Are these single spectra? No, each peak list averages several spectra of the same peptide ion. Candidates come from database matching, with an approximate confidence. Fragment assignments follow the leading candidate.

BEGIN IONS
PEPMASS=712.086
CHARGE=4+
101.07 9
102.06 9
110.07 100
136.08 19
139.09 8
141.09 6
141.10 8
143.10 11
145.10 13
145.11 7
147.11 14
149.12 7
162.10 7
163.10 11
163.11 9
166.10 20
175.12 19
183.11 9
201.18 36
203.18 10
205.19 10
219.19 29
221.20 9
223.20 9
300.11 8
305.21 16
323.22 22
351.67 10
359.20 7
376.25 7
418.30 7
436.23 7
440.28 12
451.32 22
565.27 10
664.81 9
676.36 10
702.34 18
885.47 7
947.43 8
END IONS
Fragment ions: 175.12 y1 | 436.23 y3 | 565.27 y4 | 702.34 y5 | 351.67 y5²⁺ | 664.81 b8²⁺ | 947.43 b13²⁺ | 102.06 immonium E | 110.07 immonium H | 136.08 immonium Y | 305.21 whole tag
Best match: (itraq8)-C(pyrocam)RPGMFEYHLEGEIHHEFNR 0.90
Modifications: an iTRAQ 8-plex tag on the N-terminus and cyclised carbamidomethylation on C1; Intensity explained: 39%; Protein: Xaa-Pro aminopeptidase (pepP, P15034); Organism: Escherichia coli

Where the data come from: The sample under study is from Escherichia coli. Tandem mass spectra were obtained by HCD.